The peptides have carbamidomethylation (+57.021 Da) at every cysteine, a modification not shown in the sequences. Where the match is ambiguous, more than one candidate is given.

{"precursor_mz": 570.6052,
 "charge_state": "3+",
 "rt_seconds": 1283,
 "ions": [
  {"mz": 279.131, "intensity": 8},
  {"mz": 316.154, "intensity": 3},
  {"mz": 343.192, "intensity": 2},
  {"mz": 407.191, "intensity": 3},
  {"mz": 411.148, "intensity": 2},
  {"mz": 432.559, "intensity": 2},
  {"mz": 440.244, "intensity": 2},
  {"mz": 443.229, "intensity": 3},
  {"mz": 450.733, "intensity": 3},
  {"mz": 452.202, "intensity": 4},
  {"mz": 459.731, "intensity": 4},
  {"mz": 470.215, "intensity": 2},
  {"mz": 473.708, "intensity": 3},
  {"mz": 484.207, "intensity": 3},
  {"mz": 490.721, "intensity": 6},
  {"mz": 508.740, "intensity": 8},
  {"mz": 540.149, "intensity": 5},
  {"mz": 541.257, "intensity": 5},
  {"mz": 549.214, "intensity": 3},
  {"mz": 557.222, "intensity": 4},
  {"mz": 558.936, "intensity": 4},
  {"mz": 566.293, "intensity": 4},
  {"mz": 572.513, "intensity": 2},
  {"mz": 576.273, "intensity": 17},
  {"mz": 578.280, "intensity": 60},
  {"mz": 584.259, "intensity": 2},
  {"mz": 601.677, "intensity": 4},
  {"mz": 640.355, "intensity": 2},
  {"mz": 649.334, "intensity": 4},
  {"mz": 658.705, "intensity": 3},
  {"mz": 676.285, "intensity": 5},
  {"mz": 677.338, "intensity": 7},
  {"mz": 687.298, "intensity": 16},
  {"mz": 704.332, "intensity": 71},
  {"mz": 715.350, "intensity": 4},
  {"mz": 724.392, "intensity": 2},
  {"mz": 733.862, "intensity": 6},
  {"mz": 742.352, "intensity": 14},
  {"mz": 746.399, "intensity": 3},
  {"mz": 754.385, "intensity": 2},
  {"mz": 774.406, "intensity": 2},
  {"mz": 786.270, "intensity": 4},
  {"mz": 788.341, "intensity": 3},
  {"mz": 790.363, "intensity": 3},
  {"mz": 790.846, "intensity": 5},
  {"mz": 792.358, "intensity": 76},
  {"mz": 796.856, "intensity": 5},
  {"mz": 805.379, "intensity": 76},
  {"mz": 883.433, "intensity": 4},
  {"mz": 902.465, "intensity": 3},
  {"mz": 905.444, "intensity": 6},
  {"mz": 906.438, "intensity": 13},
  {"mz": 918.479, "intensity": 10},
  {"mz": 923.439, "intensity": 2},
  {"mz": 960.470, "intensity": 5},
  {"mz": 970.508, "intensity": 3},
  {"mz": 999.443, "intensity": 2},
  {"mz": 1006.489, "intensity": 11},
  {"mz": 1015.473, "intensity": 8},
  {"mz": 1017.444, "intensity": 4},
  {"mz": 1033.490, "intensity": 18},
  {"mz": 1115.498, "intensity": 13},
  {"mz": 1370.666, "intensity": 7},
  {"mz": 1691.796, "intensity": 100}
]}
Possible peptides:
1. AHNPTGVDLTQDQWK | 90%
Modifications: none
Calculated mass: 1708.8169 Da
Cleavages seen: 5 of 14
Order taken from the database: A1-V7, D12-K15
Matched peaks:
- b8, 792.358
- y6, 805.379
- y5, 704.332
- y8, 1033.490
- y4, 576.273
- y5-NH3, 687.298
- y13-H2O 2+, 742.352
- b10, 1006.489
- y8-H2O, 1015.473
- y8-NH3 2+, 508.740
- b7, 677.338
- b9, 905.444
- a7, 649.334
- y7 2+, 459.731
- y7-H2O 2+, 450.733

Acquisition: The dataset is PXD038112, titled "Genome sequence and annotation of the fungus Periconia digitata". organism=Periconia digitata. Conditions of this sample: strain: Y3 (CNCM I-4278); material: mycelium. Peptides were produced with trypsin as the protease. The measurements were made on timsTOF Pro.